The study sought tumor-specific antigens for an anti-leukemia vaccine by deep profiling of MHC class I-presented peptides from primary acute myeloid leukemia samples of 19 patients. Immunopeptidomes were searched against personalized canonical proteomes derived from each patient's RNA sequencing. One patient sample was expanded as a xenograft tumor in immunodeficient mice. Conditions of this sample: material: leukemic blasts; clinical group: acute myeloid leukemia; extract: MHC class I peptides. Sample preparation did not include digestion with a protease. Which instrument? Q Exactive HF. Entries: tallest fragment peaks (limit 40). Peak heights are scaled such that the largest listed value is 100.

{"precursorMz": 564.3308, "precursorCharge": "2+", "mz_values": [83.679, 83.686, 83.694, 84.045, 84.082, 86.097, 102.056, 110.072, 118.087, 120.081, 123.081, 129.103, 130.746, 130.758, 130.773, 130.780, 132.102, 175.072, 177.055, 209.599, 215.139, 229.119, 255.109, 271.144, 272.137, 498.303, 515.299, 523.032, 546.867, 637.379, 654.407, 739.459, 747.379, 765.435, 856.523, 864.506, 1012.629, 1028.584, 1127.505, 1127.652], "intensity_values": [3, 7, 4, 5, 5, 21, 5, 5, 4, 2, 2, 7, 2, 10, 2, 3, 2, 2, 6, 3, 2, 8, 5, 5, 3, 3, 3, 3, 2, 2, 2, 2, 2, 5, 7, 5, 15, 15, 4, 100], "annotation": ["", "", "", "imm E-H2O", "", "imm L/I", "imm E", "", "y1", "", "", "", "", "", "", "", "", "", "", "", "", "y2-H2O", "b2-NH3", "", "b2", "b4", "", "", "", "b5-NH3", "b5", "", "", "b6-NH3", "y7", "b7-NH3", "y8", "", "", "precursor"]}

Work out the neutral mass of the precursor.
1126.647 Da, i.e. (m/z − 1.00728) × 2.

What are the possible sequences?
DRLLRQVEV
Conf.: 0.99